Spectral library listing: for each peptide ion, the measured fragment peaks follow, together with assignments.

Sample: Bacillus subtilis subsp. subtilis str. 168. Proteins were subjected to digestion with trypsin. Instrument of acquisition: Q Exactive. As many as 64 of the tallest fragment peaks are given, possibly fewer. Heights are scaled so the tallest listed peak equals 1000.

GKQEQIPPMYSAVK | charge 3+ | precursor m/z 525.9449
101.071  135 [imm Q]
101.298  98
102.056  185 [imm E]
110.072  403
116.943  96
120.081  432
129.066  110
129.102  1000 [y1-H2O]
130.086  568 [y1-NH3]
136.076  149 [imm Y]
143.119  144
147.113  733 [y1]
157.134  140
159.113  728 [y3^2]
183.113  367
185.165  227
186.123  130 [b2]
187.108  568
197.129  126
199.119  478
200.140  207
204.134  110
209.518  125
211.818  497
221.129  161
246.184  112 [y2]
295.948  104
300.193  130 [y3-NH3]
304.875  124
313.058  122
317.215  120 [y3]
411.875  105
443.231  125 [b4]
455.076  240
554.258  133 [b5-NH3]
571.282  178 [b5]
636.327  248
647.279  110
651.398  142
652.409  231
751.468  268
795.406  417 [y7]
864.559  165
892.454  439 [y8]
Confidence in the match: 0.99